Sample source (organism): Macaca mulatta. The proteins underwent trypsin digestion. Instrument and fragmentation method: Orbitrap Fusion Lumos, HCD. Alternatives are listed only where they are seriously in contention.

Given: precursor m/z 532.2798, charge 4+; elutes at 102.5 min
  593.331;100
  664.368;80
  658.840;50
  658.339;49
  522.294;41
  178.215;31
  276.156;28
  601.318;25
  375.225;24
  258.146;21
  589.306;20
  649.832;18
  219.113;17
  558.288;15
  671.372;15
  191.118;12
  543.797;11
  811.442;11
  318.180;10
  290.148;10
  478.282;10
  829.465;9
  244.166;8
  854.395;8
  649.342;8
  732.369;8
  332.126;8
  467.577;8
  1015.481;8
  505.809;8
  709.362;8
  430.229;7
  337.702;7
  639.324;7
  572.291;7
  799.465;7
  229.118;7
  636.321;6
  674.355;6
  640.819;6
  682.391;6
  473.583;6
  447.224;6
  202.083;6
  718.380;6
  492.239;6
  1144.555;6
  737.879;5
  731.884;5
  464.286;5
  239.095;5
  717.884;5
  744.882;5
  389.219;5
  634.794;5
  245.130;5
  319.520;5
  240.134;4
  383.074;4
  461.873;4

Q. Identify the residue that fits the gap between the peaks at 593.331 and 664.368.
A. A gap of 71.037 fits alanine (A), residue mass 71.037.

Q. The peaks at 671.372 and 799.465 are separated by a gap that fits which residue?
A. That is a gap of 128.093, so it matches lysine (K) (residue mass 128.095).

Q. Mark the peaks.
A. y2 = 276.16, y3 = 375.23, y4 = 522.29, y5 = 593.33, y6 = 664.37, y7 = 811.44, b4 = 430.23, b5 = 558.29, b6 = 671.37, b7 = 799.47, b9^2 = 478.28, b10^2 = 543.80, b11^2 = 601.32, b12^2 = 658.34, b13^2 = 731.88, y2-H2O = 258.15, b12-H2O^2 = 649.34, b12-NH3^2 = 649.83, internal-FA-CO = 191.12, internal-FA = 219.11, internal-VE = 229.12, internal-FAA = 290.15, internal-AFV = 318.18, internal-AAFV = 389.22, internal-AFVE = 447.22, b12^2 iso1 = 658.84

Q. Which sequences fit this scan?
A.
  ATKEQLKGVMDNFAAFVEK (almost certain)

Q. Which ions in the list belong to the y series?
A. y2, y3, y4, y5, y6 and y7.